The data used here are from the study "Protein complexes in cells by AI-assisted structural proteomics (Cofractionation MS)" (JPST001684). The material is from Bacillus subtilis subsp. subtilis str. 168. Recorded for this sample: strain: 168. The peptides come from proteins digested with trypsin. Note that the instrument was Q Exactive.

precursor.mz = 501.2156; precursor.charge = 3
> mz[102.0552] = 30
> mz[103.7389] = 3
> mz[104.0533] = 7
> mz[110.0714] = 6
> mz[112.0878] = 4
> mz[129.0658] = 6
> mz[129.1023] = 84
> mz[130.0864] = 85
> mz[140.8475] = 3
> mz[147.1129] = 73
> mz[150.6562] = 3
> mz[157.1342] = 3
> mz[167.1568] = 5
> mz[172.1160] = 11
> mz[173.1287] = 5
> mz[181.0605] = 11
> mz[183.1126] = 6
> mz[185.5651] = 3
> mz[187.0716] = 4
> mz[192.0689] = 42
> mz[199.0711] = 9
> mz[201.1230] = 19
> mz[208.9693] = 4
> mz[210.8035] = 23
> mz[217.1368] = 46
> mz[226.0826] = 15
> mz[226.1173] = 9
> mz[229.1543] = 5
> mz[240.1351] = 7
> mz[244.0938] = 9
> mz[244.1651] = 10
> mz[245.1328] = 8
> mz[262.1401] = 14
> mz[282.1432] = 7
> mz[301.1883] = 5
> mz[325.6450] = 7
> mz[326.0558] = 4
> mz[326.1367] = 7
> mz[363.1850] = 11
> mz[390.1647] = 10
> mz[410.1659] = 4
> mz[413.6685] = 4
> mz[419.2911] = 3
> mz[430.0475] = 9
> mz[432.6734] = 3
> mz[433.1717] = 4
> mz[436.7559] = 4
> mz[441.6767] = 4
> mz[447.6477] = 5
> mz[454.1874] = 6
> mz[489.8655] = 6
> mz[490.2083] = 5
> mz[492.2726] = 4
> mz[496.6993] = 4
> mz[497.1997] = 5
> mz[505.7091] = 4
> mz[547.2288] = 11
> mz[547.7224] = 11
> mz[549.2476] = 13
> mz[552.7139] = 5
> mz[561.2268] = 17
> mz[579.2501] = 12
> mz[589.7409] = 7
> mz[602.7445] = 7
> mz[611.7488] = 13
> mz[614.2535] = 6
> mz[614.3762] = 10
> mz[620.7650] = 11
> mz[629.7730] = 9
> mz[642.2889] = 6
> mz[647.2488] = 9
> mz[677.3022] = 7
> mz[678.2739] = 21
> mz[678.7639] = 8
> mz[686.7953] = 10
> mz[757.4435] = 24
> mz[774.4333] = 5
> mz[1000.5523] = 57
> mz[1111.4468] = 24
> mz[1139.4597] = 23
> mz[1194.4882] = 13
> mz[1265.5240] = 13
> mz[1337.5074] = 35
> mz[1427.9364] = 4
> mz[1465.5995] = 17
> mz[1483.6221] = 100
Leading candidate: ENTTIVEGAGETDK, carrying a calcium ion in place of two protons (+37.947 Da) at an undetermined site
Estimated confidence: high
Not ruled out: none
From protein: Chaperonin GroEL (groEL, P28598)
Taxon: Bacillus subtilis
Peak labels:
102.06	a1
129.10	y1-H2O
130.09	y1-NH3
147.11	y1
226.08	b2-H2O
244.09	b2
262.14	y2
363.19	y3
549.25	y5
579.25	y11^2+
620.77	y12-H2O^2+
629.77	y12^2+
677.30	y7
678.27	y13-NH3^2+
686.80	y13^2+
1111.45	a11
1139.46	b11
1337.51	b13-H2O